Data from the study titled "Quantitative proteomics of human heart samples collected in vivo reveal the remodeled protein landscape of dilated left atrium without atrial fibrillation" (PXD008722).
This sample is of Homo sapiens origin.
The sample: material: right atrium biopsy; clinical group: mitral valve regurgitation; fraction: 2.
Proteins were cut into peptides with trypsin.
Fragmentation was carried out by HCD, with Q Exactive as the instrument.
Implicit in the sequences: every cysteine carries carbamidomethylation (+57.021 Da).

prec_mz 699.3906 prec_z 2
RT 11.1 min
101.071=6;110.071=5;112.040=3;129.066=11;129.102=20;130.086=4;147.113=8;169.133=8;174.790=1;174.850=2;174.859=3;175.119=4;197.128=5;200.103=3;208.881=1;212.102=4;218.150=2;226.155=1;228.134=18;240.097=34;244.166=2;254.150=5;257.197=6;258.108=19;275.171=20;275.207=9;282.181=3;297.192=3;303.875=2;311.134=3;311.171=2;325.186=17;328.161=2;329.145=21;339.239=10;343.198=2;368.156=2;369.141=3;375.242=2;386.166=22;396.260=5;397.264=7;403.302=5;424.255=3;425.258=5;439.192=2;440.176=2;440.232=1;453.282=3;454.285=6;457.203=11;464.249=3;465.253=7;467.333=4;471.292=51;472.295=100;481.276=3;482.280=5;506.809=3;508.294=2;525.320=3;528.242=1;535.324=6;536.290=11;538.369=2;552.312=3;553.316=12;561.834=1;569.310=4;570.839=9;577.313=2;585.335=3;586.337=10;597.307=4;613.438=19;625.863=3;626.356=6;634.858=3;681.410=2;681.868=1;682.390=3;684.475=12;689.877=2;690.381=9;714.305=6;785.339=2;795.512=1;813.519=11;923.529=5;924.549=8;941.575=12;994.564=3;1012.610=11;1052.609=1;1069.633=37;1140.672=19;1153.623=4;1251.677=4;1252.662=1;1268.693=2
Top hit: [Acetyl]-SQAGAQEAPIKKK (almost certain)
Precursor mass error: -0.6 ppm | Explained intensity: 56% | Backbone bonds with an ion: 10 of 12 | Protein's organism: Homo sapiens | Observed mass: 1396.767 Da
Identified fragments: immonium Q at 101.07, int(AG) at 129.07, y1-H2O at 129.10, y1-NH3 at 130.09, y1 at 147.11, int(QA) at 200.10, b2-H2O at 240.10, y2-H2O at 257.20, b2 at 258.11, y2 at 275.21, int(API) at 282.18, b3-H2O at 311.13, int(QAGA) at 328.16, b3 at 329.15, int(PIK) at 339.24, b4-H2O at 368.16, b4-NH3 at 369.14, b4 at 386.17, y3 at 403.30, b5-H2O at 439.19, b5-NH3 at 440.18, b5 at 457.20, int(PIKK) at 467.33, y8^2 at 471.29, y9^2 at 506.81, y10^2 at 535.32, y11-H2O^2 at 561.83, y11^2 at 570.84, y5 at 613.44, y12-H2O^2 at 625.86, y12-NH3^2 at 626.36, y6 at 684.48, prec-H2O^2 at 690.38, b7 at 714.31, b8 at 785.34, y7-H2O at 795.51, y7 at 813.52, y8-NH3 at 924.55, y8 at 941.58, y9 at 1012.61, y10-NH3 at 1052.61, y10 at 1069.63, y11 at 1140.67, b12 at 1251.68